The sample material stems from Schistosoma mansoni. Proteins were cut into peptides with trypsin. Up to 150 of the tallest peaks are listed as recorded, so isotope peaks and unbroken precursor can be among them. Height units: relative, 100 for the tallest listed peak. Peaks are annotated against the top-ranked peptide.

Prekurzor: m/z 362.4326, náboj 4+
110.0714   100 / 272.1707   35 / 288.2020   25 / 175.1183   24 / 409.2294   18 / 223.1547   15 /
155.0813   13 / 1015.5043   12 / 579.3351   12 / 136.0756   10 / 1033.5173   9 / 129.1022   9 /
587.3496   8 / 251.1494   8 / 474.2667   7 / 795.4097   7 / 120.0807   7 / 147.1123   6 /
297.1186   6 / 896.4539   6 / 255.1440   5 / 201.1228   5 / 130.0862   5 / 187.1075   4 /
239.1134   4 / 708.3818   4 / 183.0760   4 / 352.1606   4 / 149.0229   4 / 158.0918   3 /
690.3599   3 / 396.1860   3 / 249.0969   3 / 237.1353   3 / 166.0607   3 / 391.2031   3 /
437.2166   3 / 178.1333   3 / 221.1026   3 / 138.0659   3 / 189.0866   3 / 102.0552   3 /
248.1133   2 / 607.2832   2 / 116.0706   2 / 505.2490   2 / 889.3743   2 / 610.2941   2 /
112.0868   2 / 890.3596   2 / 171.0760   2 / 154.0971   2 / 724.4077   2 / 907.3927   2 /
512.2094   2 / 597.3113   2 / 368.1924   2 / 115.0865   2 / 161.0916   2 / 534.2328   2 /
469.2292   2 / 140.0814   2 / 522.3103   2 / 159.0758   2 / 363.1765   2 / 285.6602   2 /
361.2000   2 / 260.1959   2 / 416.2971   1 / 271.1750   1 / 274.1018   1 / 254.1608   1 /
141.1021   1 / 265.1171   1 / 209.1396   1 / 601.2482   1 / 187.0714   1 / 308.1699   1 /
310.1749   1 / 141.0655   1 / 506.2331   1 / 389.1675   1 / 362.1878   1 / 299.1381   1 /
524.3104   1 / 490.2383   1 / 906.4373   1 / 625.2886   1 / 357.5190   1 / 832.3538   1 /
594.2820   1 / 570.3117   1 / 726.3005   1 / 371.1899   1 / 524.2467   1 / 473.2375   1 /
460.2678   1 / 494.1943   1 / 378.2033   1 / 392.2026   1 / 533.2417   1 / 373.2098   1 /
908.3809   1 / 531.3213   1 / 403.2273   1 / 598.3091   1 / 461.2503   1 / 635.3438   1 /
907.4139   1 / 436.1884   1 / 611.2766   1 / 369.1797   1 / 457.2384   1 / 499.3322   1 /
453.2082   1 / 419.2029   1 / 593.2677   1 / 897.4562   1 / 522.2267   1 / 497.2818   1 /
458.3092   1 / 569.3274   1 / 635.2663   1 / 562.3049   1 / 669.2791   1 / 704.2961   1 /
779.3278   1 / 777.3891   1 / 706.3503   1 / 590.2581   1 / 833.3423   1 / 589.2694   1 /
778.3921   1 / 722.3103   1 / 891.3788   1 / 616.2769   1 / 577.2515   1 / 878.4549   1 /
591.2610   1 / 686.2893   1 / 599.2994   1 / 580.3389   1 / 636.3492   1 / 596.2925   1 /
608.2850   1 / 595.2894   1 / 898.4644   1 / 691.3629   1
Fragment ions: Imm-E = 102.06; Imm-H = 110.07; Imm-R-NH3 = 112.09; y(1)-NH3 = 158.09; int AD-CO = 159.08; int TS-CO = 161.09; int TS-H2O = 171.08; y(1) = 175.12; b(2)-NH3 = 183.08; int AD = 187.07; int TS = 189.09; int VH-CO = 209.14; int HT-H2O = 221.10; int LH-CO = 223.15; int VH = 237.14; int HT = 239.11; int LH = 251.15; y(2)-H2O = 254.16; y(2)-NH3 = 255.14; y(2) = 272.17; int SEG = 274.10; b(3)-H2O = 297.12; int GLH = 308.17; int DVH = 352.16; y(10)^3+ = 378.20; b(4)-H2O = 396.19; y(3) = 409.23; int EGLH = 437.22; int DVHT = 453.21; y(4) = 522.31; b(5)-H2O = 533.24; b(5)-NH3 = 534.23; y(5)-NH3 = 562.30; y(5) = 579.34; y(5) isotope = 580.34; y(6)-H2O = 690.36; y(6)-H2O isotope = 691.36; y(6) = 708.38; b(7)-NH3 = 722.31; y(7) = 795.41; y(8) = 896.45; y(8) isotope = 897.46; y(8) 2nd isotope = 898.46; b(9)-H2O = 907.39; b(9)-NH3 = 908.38; y(9)-H2O = 1015.50; y(9) = 1033.52
Proposed peptides:
  QADVHTSEGLHPR	99%
Chemical formula: C60H95N21O21 | Mass error: +0.1 ppm | Intensity explained: 62% | Bond coverage: 10 of 12 | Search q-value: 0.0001 | Protein: Putative chaperonin containing t-complex protein 1, zeta subunit, tcpz (G4V5L4) | Precursor neutral mass: 1445.701 Da | Order taken from the database: Q1-D3